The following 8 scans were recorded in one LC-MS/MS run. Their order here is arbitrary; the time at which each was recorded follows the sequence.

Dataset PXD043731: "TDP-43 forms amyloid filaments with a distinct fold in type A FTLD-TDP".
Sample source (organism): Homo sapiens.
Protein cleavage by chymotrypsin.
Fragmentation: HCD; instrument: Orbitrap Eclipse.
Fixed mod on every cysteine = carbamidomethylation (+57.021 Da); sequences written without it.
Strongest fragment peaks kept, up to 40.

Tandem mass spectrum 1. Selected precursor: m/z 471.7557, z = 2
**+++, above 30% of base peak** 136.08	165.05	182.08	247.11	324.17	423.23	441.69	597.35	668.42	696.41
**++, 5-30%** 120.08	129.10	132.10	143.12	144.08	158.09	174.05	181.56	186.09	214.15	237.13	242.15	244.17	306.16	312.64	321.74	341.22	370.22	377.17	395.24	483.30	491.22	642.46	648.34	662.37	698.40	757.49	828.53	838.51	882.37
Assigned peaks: immonium Y at 136.08; y1 at 182.08; internal AGL at 242.15; b3-H2O at 306.16; b3 at 324.17; a4 at 395.24; b4 at 423.23; b7 at 648.34
Candidate: SVHVPAGLY [confident, 99%]
RT (min): 57.3

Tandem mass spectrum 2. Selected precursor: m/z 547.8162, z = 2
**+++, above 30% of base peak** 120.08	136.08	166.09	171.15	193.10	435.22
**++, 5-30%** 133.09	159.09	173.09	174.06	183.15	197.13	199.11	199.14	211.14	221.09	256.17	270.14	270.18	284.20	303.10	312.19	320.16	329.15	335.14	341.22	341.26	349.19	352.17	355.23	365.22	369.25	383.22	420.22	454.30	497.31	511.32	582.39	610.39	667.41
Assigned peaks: immonium F at 120.08; immonium Y at 136.08; y1 at 166.09; a2 at 171.15; internal GY-CO at 193.10; b2 at 199.14; internal GY at 221.09; b3 at 256.17; internal VGL at 270.18; internal GLL at 284.20; internal VGY at 320.16; y2 at 329.15; internal LAGV at 341.22; a4 at 341.26; internal GLLA at 355.23; b4 at 369.25; a7 at 582.39; b7 at 610.39
Candidate: VVGLLAGVGYF [confident, 99%]
RT (min): 103.8

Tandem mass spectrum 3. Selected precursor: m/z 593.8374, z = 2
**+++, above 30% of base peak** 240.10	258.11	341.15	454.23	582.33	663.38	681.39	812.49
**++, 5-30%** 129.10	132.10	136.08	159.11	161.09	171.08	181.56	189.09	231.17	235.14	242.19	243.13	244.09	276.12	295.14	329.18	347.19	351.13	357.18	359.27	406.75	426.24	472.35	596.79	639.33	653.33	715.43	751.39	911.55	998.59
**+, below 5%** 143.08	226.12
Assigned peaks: y1 at 132.10; a2 at 161.09; b2-H2O at 171.08; b2 at 189.09; internal PGA at 226.12; y2 at 231.17; internal IK at 242.19; internal GAD at 244.09; b3-H2O at 258.11; b3 at 276.12; internal PGAD at 341.15; b4-H2O at 357.18; y3 at 359.27; y8 2+ at 406.75; b5-H2O at 454.23; y4 at 472.35; internal PGADIK at 582.33; y7 at 715.43; y8 at 812.49; y9 at 911.55; y10 at 998.59
Candidate: TSSVPGADIKVL [confident, 99%]
RT (min): 67.6

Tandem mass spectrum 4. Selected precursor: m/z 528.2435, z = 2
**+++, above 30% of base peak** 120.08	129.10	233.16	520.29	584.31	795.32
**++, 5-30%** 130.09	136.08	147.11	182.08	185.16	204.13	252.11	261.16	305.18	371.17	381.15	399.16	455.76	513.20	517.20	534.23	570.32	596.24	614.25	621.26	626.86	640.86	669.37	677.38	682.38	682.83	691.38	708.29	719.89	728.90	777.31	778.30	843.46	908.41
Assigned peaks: immonium F at 120.08; immonium Y at 136.08; y1 at 182.08; a2 at 233.16; internal HN at 252.11; b2 at 261.16; internal SSSH at 399.16; y4-NH3 at 517.20; y4 at 534.23; y5 at 621.26; y6 at 708.29; y7-H2O at 777.31; y7-NH3 at 778.30; y7 at 795.32; y8 at 908.41
Candidate: FISSSHNTY [confident, 99%]
RT (min): 26.2

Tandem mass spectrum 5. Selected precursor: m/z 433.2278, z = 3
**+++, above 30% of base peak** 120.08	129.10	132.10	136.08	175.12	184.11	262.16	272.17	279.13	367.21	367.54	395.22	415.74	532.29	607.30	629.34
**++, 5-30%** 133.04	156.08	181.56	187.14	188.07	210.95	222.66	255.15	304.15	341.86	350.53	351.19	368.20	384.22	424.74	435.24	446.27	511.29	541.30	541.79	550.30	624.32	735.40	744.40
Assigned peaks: y1 at 132.10; immonium C(cam) at 133.04; b5 2+ at 304.15; b6 2+ at 368.20; b3 at 395.22; b7-H2O 2+ at 415.74; b7 2+ at 424.74; b5 at 607.30; b6 at 735.40
Candidate: RTHPDKITGCL [confident, 99%]
RT (min): 24.4

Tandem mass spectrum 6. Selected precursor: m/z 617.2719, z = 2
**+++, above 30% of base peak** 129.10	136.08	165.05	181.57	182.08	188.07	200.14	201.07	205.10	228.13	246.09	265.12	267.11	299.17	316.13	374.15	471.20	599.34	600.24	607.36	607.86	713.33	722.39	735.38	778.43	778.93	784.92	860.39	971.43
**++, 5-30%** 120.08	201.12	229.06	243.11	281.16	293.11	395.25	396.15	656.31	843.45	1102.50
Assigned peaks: immonium F at 120.08; y1 at 205.10; b2-NH3 at 229.06; b2 at 246.09; y2-H2O at 316.13; b3 at 374.15; internal EHE at 396.15; y3 at 471.20; y4 at 600.24; y5 at 713.33; y6 at 860.39; y7-NH3 at 971.43; y8 at 1102.50
Candidate: MNQFLEHEW [confident, 99%]
RT (min): 76.6

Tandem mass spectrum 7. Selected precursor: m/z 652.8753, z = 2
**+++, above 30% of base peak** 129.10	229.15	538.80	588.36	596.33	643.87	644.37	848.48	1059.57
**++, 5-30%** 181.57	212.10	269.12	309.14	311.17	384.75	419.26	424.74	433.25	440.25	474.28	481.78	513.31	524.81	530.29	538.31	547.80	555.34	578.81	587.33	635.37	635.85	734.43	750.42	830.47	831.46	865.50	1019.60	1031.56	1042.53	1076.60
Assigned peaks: internal NP at 212.10; y2 at 229.15; b2-NH3 at 269.12; internal PVN at 311.17; b7-NH3 2+ at 424.74; b7 2+ at 433.25; y4 at 440.25; b8 2+ at 481.78; b9-NH3 2+ at 530.29; b4-NH3 at 538.31; b9 2+ at 538.80; b4 at 555.34; b10-NH3 2+ at 578.81; b10 2+ at 587.33; y10 2+ at 588.36; b5-NH3 at 635.37; precursor-H2O 2+ at 643.87; precursor-NH3 2+ at 644.37; b6-NH3 at 734.43; y7 at 750.42; b7-NH3 at 848.48; b7 at 865.50; y9 at 1019.60; b9-NH3 at 1059.57; b9 at 1076.60
Candidate: ERLRPVNPNPL [confident, 99%]
RT (min): 41.1

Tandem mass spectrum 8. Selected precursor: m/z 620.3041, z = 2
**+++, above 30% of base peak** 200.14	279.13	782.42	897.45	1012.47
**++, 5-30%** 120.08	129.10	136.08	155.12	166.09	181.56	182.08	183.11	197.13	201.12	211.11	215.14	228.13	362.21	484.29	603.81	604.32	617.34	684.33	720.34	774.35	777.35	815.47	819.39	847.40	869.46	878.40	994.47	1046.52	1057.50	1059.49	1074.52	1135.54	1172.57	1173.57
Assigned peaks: immonium F at 120.08; immonium Y at 136.08; y1 at 166.09; internal PV at 197.13; a2 at 200.14; b2-NH3 at 211.11; b2 at 228.13; y3 at 362.21; b6 at 777.35; y6 at 782.42; b7 at 878.40; y7 at 897.45; y8-H2O at 994.47; y8 at 1012.47; a9 at 1046.52; b9-NH3 at 1057.50; b9 at 1074.52
Candidate: NLDDYRTPVF [confident, 99%]
RT (min): 74.9